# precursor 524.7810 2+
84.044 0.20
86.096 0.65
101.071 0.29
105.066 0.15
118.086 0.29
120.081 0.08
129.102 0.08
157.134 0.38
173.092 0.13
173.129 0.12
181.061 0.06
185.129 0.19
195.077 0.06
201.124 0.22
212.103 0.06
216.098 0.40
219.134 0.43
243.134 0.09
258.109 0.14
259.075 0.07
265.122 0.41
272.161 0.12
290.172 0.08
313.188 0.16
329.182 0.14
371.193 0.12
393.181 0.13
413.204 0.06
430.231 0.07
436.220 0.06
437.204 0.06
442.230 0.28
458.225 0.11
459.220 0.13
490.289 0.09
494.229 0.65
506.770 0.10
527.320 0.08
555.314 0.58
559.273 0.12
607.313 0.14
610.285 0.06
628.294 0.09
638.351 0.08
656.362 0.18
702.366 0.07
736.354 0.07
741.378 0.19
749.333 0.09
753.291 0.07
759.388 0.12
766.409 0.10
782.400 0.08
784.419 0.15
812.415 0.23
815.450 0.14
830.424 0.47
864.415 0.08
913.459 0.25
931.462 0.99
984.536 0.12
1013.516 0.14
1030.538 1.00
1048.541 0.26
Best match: SQIETSIATV - 99%
Modified residues: none
Calculated monoisotopic mass: 1047.5448 Da
Error: +2.5 ppm
Cleavages seen: 7 of 9
Protein match: Serine/threonine-protein kinase SMG1 (SMG1, Q96Q15)
Location: 3237-3246
Species: Homo sapiens
Matched peaks: immonium E-H2O 84.044 | immonium L/I 86.096 | immonium Q 101.071 | y1 118.086 | int(AT) 173.092 | y2-H2O 201.124 | b2 216.098 | y2 219.134 | int(IE) 243.134 | y3-H2O 272.161 | y3 290.172 | b3 329.182 | int(QIE) 371.193 | a4 430.231 | b4 458.225 | y5 490.289 | b5 559.273 | b6-H2O 628.294 | y7-H2O 702.366 | b7-H2O 741.378 | b7 759.388 | b8-H2O 812.415 | y8-H2O 815.450 | b8 830.424 | b9-H2O 913.459
Likely interfering peptide: ALQELTQM[Oxidation]V [z=2] - b2 185.129 | y2 265.122 | b3 313.188 | y3 393.181 | b4 442.230 | y4 494.229 | b5 555.314 | y5 607.313 | b6 656.362 | y6 736.354 | b7 784.419 | y7 864.415 | b8 931.462

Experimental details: organism=Homo sapiens. Conditions of this sample: run type: fraction series; strain: SK-N-MC expressing HLA-A*02:01; material: cells; health: Ewing sarcoma; treatment: untreated; extract: HLA class I peptides (bb7.2 immunoprecipitation); fraction: 7. Protease treatment was omitted before the peptides were measured. Instrument: Orbitrap Fusion.